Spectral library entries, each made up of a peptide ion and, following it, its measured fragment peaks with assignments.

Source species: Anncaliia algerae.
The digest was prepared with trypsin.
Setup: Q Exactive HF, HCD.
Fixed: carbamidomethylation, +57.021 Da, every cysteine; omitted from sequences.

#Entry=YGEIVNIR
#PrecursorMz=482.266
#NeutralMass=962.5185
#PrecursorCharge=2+
m/z (Th);abundance;label
136.076;1.000;imm Y
129.102;0.315;
120.081;0.280;
800.464;0.276;y7
501.314;0.198;y4
221.092;0.171;b2
846.447;0.141;
589.312;0.141;
614.399;0.138;y5
283.144;0.135;
175.119;0.119;y1
244.165;0.100;
653.307;0.096;
350.135;0.093;b3
743.448;0.085;y6
402.249;0.082;y3
244.092;0.076;
147.113;0.075;
193.097;0.074;a2
423.727;0.061;
736.392;0.061;
130.086;0.055;
102.055;0.052;imm E
110.071;0.046;
119.050;0.045;
148.076;0.044;
749.386;0.044;
228.135;0.038;internal-NI
505.271;0.037;
701.396;0.036;
185.165;0.035;
200.140;0.035;internal-NI-CO
183.149;0.034;
235.144;0.034;
357.177;0.033;
183.113;0.032;
587.300;0.032;
197.129;0.030;
187.072;0.030;internal-GE
207.112;0.030;
643.337;0.029;
272.171;0.029;
226.156;0.028;
112.088;0.027;imm R-NH3
419.240;0.027;
734.364;0.024;
173.129;0.024;
129.113;0.024;imm R
261.158;0.024;
375.201;0.023;
233.164;0.023;
385.219;0.022;y3-NH3
271.174;0.022;y2-NH3
147.044;0.021;
420.047;0.021;
484.287;0.020;y4-NH3
288.203;0.020;y2
204.134;0.019;
300.152;0.019;
115.087;0.019;
868.970;0.018;
255.145;0.018;
310.948;0.018;
262.151;0.017;
END
Estimated probability: 0.99

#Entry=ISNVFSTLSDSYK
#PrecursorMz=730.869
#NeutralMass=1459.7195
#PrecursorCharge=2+
m/z (Th);abundance;label
514.905;1.000;
420.917;0.785;
1047.502;0.328;y9
900.422;0.219;y8
315.166;0.179;b3
496.894;0.174;
438.929;0.166;
186.124;0.151;
201.123;0.129;b2
402.910;0.127;
136.075;0.127;imm Y
297.155;0.126;b3-H2O
532.915;0.122;
129.102;0.119;y1-H2O
120.081;0.113;imm F
472.913;0.111;
202.082;0.094;
386.241;0.085;
159.090;0.079;
397.205;0.074;y3
101.071;0.072;
165.463;0.067;
574.906;0.066;
147.112;0.065;y1
813.402;0.065;y7
220.958;0.064;
327.609;0.061;
173.127;0.059;a2
350.607;0.059;
130.086;0.059;y1-NH3
461.620;0.056;
535.563;0.054;
139.963;0.050;
END
Estimated probability: 0.99

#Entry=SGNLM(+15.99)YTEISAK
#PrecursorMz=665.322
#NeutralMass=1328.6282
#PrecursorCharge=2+
m/z (Th);abundance;label
129.102;1.000;y1-H2O
1102.556;0.456;
1003.491;0.360;
660.349;0.213;
228.171;0.212;
615.830;0.188;
659.349;0.179;
259.104;0.146;b3
811.420;0.141;y7
175.119;0.141;
888.460;0.134;
256.166;0.120;
759.419;0.119;
305.182;0.108;y3
1101.545;0.100;
230.078;0.097;
1002.498;0.096;
327.239;0.094;
648.361;0.088;y6
147.113;0.080;y1
758.419;0.073;
145.061;0.065;b2
183.150;0.059;
894.465;0.056;y8-CH4SO
887.463;0.055;
958.459;0.055;y8
418.269;0.050;y4
378.203;0.048;
218.151;0.048;y2
602.330;0.044;
858.553;0.043;
136.076;0.042;imm Y
130.087;0.040;y1-NH3
621.376;0.038;
857.548;0.038;
200.142;0.038;y2-H2O
344.149;0.035;
417.268;0.034;
271.176;0.033;
410.205;0.033;
434.244;0.033;
232.141;0.031;
309.228;0.031;
959.475;0.030;
416.262;0.030;
870.458;0.030;
215.139;0.029;
671.384;0.029;
372.192;0.028;b4
485.793;0.028;
986.609;0.027;
571.313;0.027;
456.294;0.026;
687.450;0.026;
856.547;0.026;
110.072;0.026;
211.145;0.026;
442.271;0.025;
500.237;0.023;
215.103;0.022;
102.956;0.022;
625.302;0.022;
578.089;0.021;
345.168;0.021;
END
Estimated probability: 0.99